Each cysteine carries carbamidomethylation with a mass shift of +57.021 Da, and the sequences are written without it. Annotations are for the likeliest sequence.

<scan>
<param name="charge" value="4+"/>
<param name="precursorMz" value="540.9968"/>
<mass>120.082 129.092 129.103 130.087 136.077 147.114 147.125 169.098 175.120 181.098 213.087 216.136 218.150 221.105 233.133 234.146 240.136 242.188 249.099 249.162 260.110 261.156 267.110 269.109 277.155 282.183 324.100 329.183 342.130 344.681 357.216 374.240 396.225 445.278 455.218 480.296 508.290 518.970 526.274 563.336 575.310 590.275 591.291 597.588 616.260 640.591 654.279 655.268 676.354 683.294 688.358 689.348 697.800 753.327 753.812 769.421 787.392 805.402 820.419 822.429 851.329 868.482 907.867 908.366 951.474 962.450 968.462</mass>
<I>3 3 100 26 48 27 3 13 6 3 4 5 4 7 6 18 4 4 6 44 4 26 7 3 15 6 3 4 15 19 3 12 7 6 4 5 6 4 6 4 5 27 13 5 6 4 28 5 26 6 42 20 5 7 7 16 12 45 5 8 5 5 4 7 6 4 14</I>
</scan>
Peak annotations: 129.103 -> y1-18; 130.087 -> y1-17; 136.077 -> imm. Y; 147.114 -> y1; 216.136 -> y2-18; 234.146 -> y2; 242.188 -> b2; 342.130 -> int PDE; 344.681 -> y6(2+); 455.218 -> int PDEI; 480.296 -> a4; 508.290 -> b4; 591.291 -> y5; 597.588 -> y14(3+); 616.260 -> y10(2+); 640.591 -> y15(3+); 683.294 -> y16(3+); 688.358 -> y6; 697.800 -> y11(2+); 907.867 -> b14(2+); 908.366 -> b14(2+) iso1
Putative peptide: LKEHMQYCMDHPDEISK (prob. 0.99)
Mods: only the fixed ones; Formula: C91H141N25O30S3; Error: +6.6 ppm; Explained intensity: 44%; Bonds covered: 11 of 16; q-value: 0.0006; Measured neutral mass: 2159.958 Da; Order taken from the database: M5-Q6, C8-H11, D13-E14

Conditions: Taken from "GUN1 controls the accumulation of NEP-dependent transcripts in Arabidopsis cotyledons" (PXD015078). The sample is from Arabidopsis thaliana. Recorded for this sample: strain: Col-0; genotype: wild type; material: seedlings (cotyledons); treatment: lincomycin; time: 6 days after sowing; extract: soluble protein fraction. Protein cleavage by trypsin. Spectra from Q Exactive.